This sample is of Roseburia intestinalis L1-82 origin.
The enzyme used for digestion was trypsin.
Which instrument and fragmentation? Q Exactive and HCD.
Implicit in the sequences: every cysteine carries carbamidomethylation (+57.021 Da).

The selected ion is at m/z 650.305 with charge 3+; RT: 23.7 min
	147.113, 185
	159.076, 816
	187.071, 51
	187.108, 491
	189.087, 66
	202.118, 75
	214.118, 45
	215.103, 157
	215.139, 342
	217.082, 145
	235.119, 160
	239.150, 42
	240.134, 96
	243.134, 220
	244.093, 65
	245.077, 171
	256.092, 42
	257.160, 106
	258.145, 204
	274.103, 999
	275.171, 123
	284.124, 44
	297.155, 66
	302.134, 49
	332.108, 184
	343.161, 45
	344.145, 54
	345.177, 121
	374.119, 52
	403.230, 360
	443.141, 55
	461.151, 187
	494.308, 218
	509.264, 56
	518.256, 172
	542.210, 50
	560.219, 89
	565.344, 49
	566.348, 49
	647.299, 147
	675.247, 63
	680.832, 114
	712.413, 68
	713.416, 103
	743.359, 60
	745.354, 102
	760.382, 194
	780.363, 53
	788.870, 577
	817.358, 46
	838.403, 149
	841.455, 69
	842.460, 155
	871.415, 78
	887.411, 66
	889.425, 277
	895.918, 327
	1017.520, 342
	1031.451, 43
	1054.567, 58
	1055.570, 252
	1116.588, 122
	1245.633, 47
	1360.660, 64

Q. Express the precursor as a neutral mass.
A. 1947.893 Da, which is the difference m/z − 1.00728 multiplied by 3.

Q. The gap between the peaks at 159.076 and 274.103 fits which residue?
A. A gap of 115.027 fits aspartate (D), residue mass 115.027.

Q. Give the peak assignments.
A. 147.11 y1, 159.08 b2, 187.07 AD internal, 187.11 VS internal, 189.09 SE-CO internal, 202.12 y4++, 215.10 DV internal, 217.08 SE internal, 244.09 DGA internal, 245.08 ED internal, 256.09 b3-H2O, 257.16 y2-H2O, 258.15 y2-NH3, 274.10 b3, 275.17 y2, 284.12 DVS-H2O internal, 302.13 DVS internal, 332.11 SED internal, 344.15 DEV internal, 374.12 EDE internal, 403.23 y4, 461.15 SEDE internal, 509.26 y9++, 518.26 y5, 647.30 y6, 680.83 y12++, 743.36 y7-NH3, 745.35 y13++, 760.38 y7, 780.36 y14-NH3++, 788.87 y14++, 838.40 y15++, 871.42 y8-H2O, 887.41 y16-NH3++, 889.43 y8, 895.92 y16++, 1017.52 y9, 1116.59 y10, 1245.63 y11, 1360.66 y12

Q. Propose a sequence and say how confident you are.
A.
1. SADVSEDEVKELEDGAQK [99%]
Probable second peptide in the scan: LEGGVEFAPHIK, charge 2, m/z 648.85; its peaks: 243.13 b2, 494.31 y4, 565.34 y5, 712.41 y6, 841.46 y7, 1054.57 y10